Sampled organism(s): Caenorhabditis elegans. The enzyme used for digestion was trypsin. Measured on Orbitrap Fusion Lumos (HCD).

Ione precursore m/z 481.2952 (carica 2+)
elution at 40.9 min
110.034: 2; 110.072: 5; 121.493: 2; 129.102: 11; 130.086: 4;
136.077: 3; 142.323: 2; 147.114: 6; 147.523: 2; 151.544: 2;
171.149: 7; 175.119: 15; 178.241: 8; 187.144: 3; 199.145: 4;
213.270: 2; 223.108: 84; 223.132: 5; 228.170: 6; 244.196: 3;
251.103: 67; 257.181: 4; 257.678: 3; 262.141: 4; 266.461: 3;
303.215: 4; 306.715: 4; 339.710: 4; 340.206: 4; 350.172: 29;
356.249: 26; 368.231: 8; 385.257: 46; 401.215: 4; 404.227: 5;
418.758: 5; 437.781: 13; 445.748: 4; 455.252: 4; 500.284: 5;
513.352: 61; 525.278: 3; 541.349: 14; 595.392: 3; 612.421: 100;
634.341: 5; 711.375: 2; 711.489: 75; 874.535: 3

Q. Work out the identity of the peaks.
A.
175.119  y1 +R
385.257  y3 +PI
513.352  y4 +K
257.181  y4²⁺
612.421  y5 +V
306.715  y5²⁺
711.489  y6 +V
356.249  y6²⁺
437.781  y7²⁺ +Y
251.103  b2 +SY
350.172  b3 +V
368.231  y3-NH3
595.392  y5-NH3
223.108  a2
171.149  internal VV-CO
199.145  internal VV
228.170  internal VK
136.077  imm(Y)

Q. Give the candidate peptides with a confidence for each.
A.
  SYVVKPIR	confident

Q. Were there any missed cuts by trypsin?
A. Zero missed sites.